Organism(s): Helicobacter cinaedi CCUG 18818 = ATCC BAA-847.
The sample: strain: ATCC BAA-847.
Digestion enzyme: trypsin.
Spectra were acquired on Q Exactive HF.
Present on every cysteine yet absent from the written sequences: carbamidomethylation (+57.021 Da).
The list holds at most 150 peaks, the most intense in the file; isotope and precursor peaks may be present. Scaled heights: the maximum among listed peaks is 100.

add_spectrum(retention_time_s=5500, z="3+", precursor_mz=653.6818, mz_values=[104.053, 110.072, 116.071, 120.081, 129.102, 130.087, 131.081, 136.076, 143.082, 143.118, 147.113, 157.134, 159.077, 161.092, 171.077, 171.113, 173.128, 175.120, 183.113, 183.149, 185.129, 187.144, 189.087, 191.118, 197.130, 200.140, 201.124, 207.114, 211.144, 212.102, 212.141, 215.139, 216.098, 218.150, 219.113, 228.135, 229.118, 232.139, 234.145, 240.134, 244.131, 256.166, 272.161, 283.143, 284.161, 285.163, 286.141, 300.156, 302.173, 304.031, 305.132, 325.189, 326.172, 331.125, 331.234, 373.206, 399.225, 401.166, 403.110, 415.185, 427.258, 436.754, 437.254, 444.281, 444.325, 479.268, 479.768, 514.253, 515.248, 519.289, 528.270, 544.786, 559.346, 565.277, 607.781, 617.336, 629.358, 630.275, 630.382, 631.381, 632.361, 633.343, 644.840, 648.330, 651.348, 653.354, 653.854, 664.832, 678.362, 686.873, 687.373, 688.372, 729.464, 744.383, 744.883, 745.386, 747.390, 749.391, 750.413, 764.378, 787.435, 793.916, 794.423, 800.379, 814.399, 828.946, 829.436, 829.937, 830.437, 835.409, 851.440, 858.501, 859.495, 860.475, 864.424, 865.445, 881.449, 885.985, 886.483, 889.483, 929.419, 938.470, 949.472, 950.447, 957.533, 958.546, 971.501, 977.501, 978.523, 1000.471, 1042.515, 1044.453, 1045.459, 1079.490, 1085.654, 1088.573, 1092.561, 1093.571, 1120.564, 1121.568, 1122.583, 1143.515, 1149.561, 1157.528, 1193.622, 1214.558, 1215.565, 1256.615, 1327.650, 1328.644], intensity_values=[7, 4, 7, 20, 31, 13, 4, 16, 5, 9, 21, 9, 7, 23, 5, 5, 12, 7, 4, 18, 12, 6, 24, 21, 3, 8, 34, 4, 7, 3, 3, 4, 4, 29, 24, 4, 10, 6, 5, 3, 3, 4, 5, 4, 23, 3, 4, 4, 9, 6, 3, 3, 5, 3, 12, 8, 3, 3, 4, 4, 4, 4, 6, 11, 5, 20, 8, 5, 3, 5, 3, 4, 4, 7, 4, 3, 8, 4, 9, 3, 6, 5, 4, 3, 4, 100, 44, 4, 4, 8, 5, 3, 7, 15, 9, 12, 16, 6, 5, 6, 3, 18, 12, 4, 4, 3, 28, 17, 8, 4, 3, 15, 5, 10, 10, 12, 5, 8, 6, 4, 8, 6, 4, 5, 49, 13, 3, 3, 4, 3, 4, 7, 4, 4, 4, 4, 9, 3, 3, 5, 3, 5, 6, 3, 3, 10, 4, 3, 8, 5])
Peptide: TSIAVN(+0.98)DGDKVEVADIIAK
Chance of being right: 99%
Modifications: deamidation on N6
Molecular formula: C84H143N21O32
Monoisotopic mass: 1958.0208 Da
Precursor error: +1.4 ppm
Intensity explained: 35%
Backbone bonds with an ion: 13 of 18
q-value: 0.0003
Species: Helicobacter cinaedi
Observed mass: 1958.024 Da
Residues the ladder does not order: T1-S2, G8-D9, K10-V11, E12-V13, D15-I16
Annotation: 201.124 [y2-NH3]; 129.102 [y1-H2O]; 218.150 [y2]; 829.436 [y16++]; 189.087 [b2]; 161.092 [a2]; 284.161 [b3-H2O]; 147.113 [y1]; 793.916 [y15++]; 829.937 [y16++ isotope]; 744.383 [y14++]; 858.501 [y8]; 130.087 [y1-NH3]; 331.234 [y3]; 745.386 [y14++ 2nd isotope]; 794.423 [y15++ isotope]; 630.382 [y6]; 744.883 [y14++ isotope]; 302.173 [b3]; 830.437 [y16++ 2nd isotope]; 686.873 [y13++]; 373.206 [b4]; 200.140 [y2-H2O]; 885.985 [y17++]; 629.358 [y12++]; 886.483 [y17++ isotope]; 171.077 [b2-H2O]; 272.161 [SIA internal]; 687.373 [y13++ isotope]; 300.156 [EVA internal]; 559.346 [y5]; 403.110 [N(+0.98)DGD internal]; 1085.654 [y10]; 286.141 [AVN(+0.98) internal]; 415.185 [EVAD internal]; 678.362 [y13-NH3++]; 401.166 [AVN(+0.98)D internal]; 399.225 [IAVN(+0.98) internal]; 631.381 [y6 isotope]; 285.163 [b3-H2O isotope]